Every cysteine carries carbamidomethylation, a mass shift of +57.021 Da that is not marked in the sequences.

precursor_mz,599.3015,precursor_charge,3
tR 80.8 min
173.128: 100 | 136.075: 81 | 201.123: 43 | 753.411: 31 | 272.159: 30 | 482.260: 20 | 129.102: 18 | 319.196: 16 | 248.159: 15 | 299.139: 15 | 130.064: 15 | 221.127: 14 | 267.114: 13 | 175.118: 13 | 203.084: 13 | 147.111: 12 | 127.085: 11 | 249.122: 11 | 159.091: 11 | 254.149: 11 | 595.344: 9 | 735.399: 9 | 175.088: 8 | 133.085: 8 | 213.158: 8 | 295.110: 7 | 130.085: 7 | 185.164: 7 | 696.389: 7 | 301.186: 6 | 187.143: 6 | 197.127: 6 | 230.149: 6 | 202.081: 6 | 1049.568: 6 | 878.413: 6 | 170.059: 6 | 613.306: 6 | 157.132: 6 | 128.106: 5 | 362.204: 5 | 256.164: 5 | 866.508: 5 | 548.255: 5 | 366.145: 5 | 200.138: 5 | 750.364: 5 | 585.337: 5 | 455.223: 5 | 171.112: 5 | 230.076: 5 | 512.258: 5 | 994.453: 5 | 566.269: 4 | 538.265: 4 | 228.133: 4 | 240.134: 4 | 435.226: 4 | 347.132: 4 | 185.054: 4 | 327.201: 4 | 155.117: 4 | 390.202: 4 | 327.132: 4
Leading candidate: SLAMYYSNLGTIYATK
Confidence: confident
Elemental formula: C82H126N18O25S | Bonds covered: 10 of 15 | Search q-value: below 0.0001 | Protein's organism: Nitrospira moscoviensis | Measured neutral mass: 1794.883 Da | Order taken from the database: S1-L2, M4-Y5, Y6-L9
Peak annotations: 129.102 = y1-H2O; 130.085 = y1-NH3; 136.075 = imm. Y; 147.111 = y1; 171.112 = internal LG; 173.128 = a2; 175.088 = internal AM-CO; 200.138 = internal NL-CO; 201.123 = b2; 202.081 = internal SN; 203.084 = internal AM; 228.133 = internal NL; 230.149 = y2-H2O; 248.159 = y2; 254.149 = b3-H2O; 267.114 = internal MY-CO; 272.159 = b3; 295.110 = internal MY; 299.139 = internal YY-CO; 301.186 = y3-H2O; 319.196 = y3; 327.132 = internal YY; 366.145 = internal AMY; 482.260 = y4; 538.265 = a5; 548.255 = b5-H2O; 566.269 = b5; 595.344 = y5; 696.389 = y6; 735.399 = y7-H2O; 753.411 = y7; 1049.568 = y10-H2O

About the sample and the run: In terms of species, the sample is from Nitrospira moscoviensis. Sample conditions: run type: fraction series; strain: M-1; genome: NZ_CP011801.1; material: cells; medium: NOB mineral salts medium with nitrite; setting: membrane bioreactor, steady state; extract: soluble protein fraction, high pH reversed-phase fractionated; fraction: high pH fraction 6. Proteins were subjected to digestion with trypsin. These spectra were measured on Q Exactive.